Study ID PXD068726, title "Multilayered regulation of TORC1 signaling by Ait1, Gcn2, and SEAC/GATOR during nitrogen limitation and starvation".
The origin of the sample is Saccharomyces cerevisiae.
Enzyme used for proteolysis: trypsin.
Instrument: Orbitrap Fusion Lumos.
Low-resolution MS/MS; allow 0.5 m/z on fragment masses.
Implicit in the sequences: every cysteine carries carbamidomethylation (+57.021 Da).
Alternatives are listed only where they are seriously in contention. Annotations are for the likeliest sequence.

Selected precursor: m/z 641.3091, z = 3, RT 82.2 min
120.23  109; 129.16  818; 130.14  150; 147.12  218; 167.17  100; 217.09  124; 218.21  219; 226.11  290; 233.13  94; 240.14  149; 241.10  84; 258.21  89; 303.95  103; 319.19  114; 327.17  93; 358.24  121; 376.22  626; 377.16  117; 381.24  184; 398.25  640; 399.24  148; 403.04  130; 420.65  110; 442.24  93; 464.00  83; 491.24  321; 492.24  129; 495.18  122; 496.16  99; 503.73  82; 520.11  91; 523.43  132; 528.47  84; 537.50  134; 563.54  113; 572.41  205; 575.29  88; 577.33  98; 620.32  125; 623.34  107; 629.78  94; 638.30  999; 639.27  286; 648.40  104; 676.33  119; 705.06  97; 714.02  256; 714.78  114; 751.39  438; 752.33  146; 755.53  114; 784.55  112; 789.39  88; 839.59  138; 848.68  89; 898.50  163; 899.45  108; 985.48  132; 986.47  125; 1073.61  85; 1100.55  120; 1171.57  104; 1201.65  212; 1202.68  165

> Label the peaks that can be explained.
m/z 147.12: y1 +K
m/z 218.21: y2 +A
m/z 319.19: y3 +T
m/z 376.22: y4 +G
m/z 491.24: y5 +D
m/z 638.30: y6 +F
m/z 751.39: y7 +I
m/z 898.50: y8 +F
m/z 985.48: y9 +S
m/z 1100.55: y10 +D
m/z 1201.65: y11 +T
m/z 714.02: y13++ +PK
m/z 258.21: b2 +KE
m/z 1171.57: b10
m/z 129.16: y1-H2O
m/z 358.24: y4-H2O
m/z 620.32: y6-H2O
m/z 755.53: y14-H3PO4++
m/z 240.14: b2-H2O
m/z 398.25: b4-H3PO4
m/z 495.18: b5-H3PO4
m/z 623.34: b6-H3PO4
m/z 464.00: b9-H3PO4++
m/z 503.73: b9-H2O++
m/z 537.50: b10-H3PO4++
m/z 577.33: b10-H2O++
m/z 839.59: b16-H3PO4++
m/z 120.23: Imm-F
m/z 377.16: y4 13C
m/z 399.24: b4-H3PO4 13C
m/z 492.24: y5 13C
m/z 639.27: y6 13C
m/z 752.33: y7 13C
m/z 899.45: y8 13C
m/z 1202.68: y11 13C

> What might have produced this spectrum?
KEGT(ph)PKTDSFIFDGTAK
Est. probability: 99%
Not ruled out: none

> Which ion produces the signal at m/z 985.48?
m/z 985.48, ion y9, the last 9 residues (SFIFDGTAK), charge 1+.